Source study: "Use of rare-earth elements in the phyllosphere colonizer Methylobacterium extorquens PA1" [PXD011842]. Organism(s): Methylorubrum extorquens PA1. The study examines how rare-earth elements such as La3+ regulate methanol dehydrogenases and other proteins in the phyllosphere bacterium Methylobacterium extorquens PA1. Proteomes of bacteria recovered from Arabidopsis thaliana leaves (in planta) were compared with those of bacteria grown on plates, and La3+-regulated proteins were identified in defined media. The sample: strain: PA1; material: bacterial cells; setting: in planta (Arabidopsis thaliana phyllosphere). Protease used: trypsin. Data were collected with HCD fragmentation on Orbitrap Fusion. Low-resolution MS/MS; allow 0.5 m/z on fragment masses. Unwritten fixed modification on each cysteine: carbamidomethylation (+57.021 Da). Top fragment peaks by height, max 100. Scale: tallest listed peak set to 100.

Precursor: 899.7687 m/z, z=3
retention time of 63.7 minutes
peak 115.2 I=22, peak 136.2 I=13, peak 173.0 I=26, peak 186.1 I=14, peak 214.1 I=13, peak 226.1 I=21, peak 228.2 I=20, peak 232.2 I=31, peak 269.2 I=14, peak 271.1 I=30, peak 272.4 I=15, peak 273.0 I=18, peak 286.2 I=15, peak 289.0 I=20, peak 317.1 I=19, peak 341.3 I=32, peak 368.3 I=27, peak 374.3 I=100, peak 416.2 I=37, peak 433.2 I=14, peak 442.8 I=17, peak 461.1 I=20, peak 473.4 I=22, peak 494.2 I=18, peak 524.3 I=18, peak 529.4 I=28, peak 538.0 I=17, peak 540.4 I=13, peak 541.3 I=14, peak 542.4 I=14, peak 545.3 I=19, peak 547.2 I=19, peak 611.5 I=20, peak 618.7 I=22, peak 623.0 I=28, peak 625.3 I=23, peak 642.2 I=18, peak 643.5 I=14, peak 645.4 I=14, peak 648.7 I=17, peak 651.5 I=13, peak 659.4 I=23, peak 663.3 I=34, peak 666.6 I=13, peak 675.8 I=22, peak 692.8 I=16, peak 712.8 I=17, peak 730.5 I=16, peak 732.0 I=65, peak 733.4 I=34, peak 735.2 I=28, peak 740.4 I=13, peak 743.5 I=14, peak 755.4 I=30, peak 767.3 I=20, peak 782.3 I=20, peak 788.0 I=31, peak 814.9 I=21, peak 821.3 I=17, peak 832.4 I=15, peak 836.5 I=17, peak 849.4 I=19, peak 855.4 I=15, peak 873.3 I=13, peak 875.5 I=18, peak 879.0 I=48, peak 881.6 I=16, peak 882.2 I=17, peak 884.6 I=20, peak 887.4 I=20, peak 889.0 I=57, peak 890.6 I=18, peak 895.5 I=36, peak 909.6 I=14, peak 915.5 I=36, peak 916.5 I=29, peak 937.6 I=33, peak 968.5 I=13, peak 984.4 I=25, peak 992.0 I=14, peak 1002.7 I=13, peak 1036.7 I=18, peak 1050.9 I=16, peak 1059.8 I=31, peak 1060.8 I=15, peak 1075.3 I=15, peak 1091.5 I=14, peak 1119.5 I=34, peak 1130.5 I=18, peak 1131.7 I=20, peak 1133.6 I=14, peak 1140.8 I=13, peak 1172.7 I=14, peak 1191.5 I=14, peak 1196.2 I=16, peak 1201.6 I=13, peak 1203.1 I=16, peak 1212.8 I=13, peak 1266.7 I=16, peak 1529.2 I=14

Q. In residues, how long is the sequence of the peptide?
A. Length: 32 residues.

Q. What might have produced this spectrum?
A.
#1 (carb)-ESGGSPGTVGGVSGPVGAAAGSGQADAVAAGR (90%)

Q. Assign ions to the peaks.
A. y4 = 374.3, y10 = 915.5, y27++ = 1119.5, y2 = 232.2, b1 = 173.0, b24++ or y11-H2O = 984.4, y7 = 659.4, y5 = 473.4, b16-H2O++ = 675.8, b3 = 317.1, y13 = 1130.5, y8 = 730.5, y3-NH3 = 286.2, b14 = 1172.7, y14 = 1201.6

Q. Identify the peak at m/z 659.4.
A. The ion y7 accounts for m/z 659.4: the last 7 residues (DAVAAGR), charge 1+.

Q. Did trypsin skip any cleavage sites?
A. No missed sites.